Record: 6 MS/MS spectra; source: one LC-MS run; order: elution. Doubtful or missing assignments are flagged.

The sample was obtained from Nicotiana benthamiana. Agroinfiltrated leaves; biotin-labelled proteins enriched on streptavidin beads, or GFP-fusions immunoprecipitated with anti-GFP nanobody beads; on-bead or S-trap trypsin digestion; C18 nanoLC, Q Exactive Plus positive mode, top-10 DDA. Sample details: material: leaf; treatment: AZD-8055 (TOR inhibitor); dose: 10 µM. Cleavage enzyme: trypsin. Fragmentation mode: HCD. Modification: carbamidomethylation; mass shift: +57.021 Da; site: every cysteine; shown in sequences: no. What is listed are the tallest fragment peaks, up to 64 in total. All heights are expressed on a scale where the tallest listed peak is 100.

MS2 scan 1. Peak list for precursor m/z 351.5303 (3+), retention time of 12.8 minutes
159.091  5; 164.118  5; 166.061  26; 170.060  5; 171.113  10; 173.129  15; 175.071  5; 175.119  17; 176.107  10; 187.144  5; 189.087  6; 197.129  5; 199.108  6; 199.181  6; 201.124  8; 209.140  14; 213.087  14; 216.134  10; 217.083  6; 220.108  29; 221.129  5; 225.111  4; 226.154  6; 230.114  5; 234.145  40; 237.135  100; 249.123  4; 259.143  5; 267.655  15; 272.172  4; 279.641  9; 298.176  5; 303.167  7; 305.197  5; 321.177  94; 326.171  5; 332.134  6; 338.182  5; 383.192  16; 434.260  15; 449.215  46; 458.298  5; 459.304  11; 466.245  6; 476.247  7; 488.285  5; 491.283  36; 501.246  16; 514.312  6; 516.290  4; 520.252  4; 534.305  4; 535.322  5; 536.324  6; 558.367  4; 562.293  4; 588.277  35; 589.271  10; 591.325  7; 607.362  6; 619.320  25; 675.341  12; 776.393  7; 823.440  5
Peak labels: no assignments
Best hit: no peptide assigned

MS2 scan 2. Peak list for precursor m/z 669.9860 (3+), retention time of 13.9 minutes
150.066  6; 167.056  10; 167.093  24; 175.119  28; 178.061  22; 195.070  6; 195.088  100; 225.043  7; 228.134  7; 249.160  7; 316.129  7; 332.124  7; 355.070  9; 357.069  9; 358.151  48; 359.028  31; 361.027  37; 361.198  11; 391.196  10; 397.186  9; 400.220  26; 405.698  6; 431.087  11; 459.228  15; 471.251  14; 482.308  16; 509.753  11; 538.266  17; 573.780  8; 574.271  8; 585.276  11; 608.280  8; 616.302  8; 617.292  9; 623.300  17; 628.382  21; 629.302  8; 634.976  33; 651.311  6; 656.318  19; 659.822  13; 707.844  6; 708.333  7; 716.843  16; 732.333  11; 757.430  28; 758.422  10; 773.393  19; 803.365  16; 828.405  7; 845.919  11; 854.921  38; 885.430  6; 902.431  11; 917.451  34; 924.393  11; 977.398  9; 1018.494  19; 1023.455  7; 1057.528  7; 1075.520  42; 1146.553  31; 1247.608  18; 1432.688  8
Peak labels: no assignments
Best hit: none found

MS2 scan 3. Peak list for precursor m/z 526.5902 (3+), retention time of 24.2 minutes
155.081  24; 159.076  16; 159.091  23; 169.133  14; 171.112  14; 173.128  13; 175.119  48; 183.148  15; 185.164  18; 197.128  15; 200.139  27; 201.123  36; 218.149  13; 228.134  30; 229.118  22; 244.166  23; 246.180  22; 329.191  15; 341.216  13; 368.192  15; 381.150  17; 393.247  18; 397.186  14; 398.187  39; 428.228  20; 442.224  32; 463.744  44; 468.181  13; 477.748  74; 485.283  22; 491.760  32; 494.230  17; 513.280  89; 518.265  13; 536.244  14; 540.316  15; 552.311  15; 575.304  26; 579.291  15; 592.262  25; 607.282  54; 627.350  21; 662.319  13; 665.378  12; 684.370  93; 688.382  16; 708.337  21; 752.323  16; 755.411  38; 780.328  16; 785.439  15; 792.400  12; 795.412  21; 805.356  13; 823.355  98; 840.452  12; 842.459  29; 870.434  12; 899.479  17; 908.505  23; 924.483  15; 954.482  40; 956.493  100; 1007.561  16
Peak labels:
| m/z | ion |
|---|---|
| 246.18 | y2 |
| 393.25 | y3 |
| 197.13 | y3²⁺ |
| 540.32 | y4 |
| 627.35 | y5 |
| 684.37 | y6 |
| 755.41 | y7 |
| 870.43 | y8 |
| 329.19 | b3 |
| 607.28 | b5 |
| 823.36 | b7 |
| 155.08 | b2-H2O |
| 579.29 | a5 |
| 536.24 | internal-TRYD |
Best hit: ATRYDTDAGSFFVK, 0.99

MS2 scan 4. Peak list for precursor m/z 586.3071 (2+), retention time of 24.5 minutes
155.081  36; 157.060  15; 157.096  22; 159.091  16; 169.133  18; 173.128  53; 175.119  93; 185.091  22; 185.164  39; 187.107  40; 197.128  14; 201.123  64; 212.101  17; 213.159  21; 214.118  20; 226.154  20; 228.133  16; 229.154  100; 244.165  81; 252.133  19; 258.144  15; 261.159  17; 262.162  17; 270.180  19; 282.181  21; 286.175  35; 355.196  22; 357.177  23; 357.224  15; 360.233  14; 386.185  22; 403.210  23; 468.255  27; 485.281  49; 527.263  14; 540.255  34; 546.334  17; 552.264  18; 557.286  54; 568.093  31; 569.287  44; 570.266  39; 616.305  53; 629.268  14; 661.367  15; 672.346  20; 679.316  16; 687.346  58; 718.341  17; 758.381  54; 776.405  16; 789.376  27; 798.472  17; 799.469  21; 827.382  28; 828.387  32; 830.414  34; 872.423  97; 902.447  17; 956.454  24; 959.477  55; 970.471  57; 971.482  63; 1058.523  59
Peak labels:
| m/z | ion |
|---|---|
| 244.17 | y2 |
| 616.31 | y5 |
| 687.35 | y6 |
| 758.38 | y7 |
| 872.42 | y8 |
| 971.48 | y9 |
| 1058.52 | y10 |
| 201.12 | b2 |
| 226.15 | y2-H2O |
| 355.20 | y3-H2O |
| 282.18 | b3-H2O |
| 173.13 | a2 |
| 159.09 | imm(W) |
Best hit: LSVNAAGWEPK, 0.98

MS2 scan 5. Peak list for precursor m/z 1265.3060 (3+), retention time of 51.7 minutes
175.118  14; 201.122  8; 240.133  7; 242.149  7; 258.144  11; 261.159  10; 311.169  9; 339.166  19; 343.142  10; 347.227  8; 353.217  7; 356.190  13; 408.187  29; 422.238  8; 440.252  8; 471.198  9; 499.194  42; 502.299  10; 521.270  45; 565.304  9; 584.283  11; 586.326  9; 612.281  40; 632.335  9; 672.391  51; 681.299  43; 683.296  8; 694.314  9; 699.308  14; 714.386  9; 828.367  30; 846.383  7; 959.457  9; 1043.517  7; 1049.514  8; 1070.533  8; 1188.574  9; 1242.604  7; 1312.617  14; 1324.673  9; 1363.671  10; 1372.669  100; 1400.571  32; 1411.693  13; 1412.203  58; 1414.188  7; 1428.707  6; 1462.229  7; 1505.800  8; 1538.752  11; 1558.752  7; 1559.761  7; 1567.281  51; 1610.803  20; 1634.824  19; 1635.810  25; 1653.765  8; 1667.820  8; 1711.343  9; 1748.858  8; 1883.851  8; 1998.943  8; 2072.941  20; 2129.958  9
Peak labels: no assignments
Best hit: unknown

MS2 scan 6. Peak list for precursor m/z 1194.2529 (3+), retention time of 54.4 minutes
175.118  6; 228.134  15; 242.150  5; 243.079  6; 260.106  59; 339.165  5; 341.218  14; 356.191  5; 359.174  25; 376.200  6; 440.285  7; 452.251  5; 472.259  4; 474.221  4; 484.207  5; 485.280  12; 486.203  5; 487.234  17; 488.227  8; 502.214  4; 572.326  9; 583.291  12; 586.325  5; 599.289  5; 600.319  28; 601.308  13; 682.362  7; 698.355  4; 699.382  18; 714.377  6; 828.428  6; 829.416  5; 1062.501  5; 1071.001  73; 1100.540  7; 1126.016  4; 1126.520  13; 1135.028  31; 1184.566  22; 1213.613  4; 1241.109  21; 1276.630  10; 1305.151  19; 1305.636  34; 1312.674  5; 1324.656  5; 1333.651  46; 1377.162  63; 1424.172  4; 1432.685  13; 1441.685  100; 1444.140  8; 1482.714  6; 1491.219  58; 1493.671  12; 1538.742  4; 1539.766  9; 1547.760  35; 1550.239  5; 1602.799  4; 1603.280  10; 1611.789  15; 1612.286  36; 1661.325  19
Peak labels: no assignments
Best hit: no confident match